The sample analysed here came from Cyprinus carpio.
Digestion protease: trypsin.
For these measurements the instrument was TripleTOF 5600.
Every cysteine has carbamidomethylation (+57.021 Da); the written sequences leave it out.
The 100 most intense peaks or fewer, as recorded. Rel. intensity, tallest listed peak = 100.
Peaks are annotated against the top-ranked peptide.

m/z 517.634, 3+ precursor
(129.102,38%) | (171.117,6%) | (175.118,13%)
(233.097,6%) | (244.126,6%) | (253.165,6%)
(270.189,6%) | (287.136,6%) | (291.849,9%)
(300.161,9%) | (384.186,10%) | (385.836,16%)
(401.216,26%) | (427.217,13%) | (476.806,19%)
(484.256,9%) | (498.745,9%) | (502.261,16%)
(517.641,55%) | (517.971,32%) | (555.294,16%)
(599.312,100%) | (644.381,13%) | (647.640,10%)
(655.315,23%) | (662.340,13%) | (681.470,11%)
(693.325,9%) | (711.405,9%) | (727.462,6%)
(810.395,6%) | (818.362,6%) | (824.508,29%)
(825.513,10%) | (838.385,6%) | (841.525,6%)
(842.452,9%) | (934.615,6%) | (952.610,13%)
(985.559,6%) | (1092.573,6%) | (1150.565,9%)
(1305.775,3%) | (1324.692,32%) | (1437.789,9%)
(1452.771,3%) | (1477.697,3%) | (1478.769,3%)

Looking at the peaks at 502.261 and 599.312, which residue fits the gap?
The step is 97.051; proline (P) has residue mass 97.053 and matches it.

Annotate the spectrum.
  175.118 y1
  401.216 y3
  502.261 y4
  599.312 y5
  300.161 y5²⁺
  842.452 y7
  1437.789 y12
  270.189 b2
  824.508 b7
  952.610 b8
  476.806 b8²⁺
  287.136 y2-NH3
  384.186 y3-NH3
  484.256 y4-H2O
  253.165 b2-NH3
  517.641 parent³⁺
  427.217 int(PTLD)
  517.971 parent³⁺ iso1
  825.513 b7 iso1

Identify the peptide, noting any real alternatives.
{"IRKPTLDKPTPER": "highly likely, 90%"}

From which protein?
LOW QUALITY PROTEIN: very-long-chain 3-oxoacyl-CoA reductase-A (LOC109063469, A0A9Q9VUG0), residues 255 to 267; the same sequence is also encoded elsewhere (other genes: 14).

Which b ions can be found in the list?
b2, b7 and b8.

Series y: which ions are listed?
y1, y3, y4, y5, y7 and y12.

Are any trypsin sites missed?
Missed cleavages: 1; C-terminal to R2.